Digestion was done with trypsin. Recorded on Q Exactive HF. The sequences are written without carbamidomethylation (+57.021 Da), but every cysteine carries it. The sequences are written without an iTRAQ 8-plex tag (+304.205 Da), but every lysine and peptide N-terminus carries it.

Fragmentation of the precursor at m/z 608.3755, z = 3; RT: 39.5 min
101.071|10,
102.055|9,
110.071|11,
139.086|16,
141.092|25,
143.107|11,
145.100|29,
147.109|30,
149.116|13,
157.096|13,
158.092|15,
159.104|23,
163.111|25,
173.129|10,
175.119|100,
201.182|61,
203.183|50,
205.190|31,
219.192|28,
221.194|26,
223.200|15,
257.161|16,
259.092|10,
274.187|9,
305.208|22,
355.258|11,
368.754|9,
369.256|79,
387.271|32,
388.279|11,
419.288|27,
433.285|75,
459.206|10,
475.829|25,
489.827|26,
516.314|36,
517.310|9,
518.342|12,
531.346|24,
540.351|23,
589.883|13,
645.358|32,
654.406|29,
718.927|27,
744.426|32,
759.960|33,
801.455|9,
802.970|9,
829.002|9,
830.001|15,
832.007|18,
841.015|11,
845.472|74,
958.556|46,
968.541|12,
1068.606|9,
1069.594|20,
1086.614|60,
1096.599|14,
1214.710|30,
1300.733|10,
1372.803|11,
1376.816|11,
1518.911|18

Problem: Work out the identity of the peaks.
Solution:
m/z 175.119: y1
m/z 274.187: y2
m/z 387.271: y3
m/z 516.314: y4
m/z 645.358: y5
m/z 744.426: y6
m/z 845.472: y7
m/z 958.556: y8
m/z 1086.614: y9
m/z 369.256: b1(2+)
m/z 433.285: b2(2+)
m/z 489.827: b3(2+)
m/z 540.351: b4(2+)
m/z 589.883: b5(2+)
m/z 654.406: b6(2+)
m/z 718.927: b7(2+)
m/z 158.092: y1-NH3
m/z 257.161: y2-NH3
m/z 1068.606: y9-H2O
m/z 1069.594: y9-NH3
m/z 531.346: b4-H2O(2+)
m/z 259.092: int. EE
m/z 459.206: int. TVEE
m/z 101.071: Imm-Q
m/z 102.055: Imm-E

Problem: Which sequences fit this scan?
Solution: KQITVEELVR
Estimated probability: 99%

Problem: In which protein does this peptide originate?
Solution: Plectin (PLEC, A0A452FMX3), residues 3493 to 3502 (not unique: other genes encoding it, 10).